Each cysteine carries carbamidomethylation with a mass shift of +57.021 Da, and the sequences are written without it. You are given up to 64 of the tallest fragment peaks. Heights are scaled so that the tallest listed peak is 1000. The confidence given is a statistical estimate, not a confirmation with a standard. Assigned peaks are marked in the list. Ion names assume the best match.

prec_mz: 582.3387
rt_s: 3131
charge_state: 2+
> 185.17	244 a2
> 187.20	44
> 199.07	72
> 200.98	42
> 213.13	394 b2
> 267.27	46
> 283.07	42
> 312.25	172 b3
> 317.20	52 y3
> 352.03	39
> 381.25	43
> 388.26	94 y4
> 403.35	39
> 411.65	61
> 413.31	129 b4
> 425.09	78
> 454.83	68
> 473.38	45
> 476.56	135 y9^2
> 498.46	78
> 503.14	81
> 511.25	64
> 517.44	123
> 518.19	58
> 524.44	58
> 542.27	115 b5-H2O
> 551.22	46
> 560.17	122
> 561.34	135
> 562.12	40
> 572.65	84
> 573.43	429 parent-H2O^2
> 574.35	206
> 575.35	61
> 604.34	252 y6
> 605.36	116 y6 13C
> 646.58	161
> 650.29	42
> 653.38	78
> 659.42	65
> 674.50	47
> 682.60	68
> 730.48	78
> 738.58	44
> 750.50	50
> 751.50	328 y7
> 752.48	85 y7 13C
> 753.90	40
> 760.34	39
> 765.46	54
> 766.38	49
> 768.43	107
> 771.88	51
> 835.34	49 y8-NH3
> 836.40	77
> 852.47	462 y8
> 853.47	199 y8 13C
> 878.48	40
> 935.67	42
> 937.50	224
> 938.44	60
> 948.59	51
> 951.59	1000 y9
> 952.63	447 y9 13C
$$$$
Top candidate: LVVTFTDAGLK
Posterior probability: 0.99
Other candidates: none
PTMs: none; Precursor error: +2.6 ppm; Matched intensity: 59%; Backbone bonds with an ion: 6 of 10; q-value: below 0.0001; Precursor neutral mass: 1162.663 Da

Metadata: This sample is of Cutibacterium granulosum DSM 20700 origin. The proteins had been digested by trypsin. The peptide ions were fragmented by CID; the mass spectrometer was Orbitrap Fusion Lumos. The fragment scans are low resolution (about ±0.5 m/z).